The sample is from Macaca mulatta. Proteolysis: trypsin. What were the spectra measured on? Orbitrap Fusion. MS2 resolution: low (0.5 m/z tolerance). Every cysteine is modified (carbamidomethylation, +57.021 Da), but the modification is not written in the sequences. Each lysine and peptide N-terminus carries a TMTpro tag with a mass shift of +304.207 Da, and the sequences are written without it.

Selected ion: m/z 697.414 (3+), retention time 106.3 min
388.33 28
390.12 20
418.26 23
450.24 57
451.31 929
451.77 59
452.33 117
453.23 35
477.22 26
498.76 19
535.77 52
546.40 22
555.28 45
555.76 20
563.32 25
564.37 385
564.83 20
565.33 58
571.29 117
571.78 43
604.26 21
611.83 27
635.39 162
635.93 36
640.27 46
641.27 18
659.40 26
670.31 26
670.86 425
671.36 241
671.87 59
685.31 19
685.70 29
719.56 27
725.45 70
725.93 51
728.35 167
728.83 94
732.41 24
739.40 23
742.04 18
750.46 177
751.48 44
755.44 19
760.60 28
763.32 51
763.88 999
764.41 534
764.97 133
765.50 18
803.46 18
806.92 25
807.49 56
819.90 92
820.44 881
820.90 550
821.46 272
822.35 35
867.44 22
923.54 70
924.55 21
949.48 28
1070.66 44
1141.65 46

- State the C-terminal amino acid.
  Lysine, written K.

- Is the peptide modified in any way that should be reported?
  None.

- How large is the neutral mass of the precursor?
  Mass (neutral) 2089.220 Da, computed as (m/z − 1.00728) × 3.

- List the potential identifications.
  IGALTYFAQADALK [near certain, 99%]

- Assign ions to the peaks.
  b1 at 418.26, y1 at 451.31, b7^2+ at 535.77, y2 at 564.37, b8^2+ at 571.29, y3 at 635.39, b4 at 659.40, b10^2+ at 670.86, b11^2+ at 728.35, y4 at 750.46, y4 M+1 at 751.48, b5 at 760.60, b12^2+ at 763.88, b13^2+ at 820.44, y5 at 821.46, y5 M+1 at 822.35, b6 at 923.54, b6 M+1 at 924.55, y6 at 949.48, b7 at 1070.66, b8 at 1141.65

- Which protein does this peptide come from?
  Long-chain-fatty-acid--CoA ligase ACSBG2 (ACSBG2, F6YKP9), residues 259 to 272 (shared; other genes: 1).

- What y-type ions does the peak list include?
  y1, y2, y3, y4, y5 and y6.

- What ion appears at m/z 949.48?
  The peak at m/z 949.48 comes from y6, that is, the last 6 residues (QADALK), charge 1+.

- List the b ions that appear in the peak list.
  b1, b4, b5, b6, b7, b8, b10, b11, b12 and b13.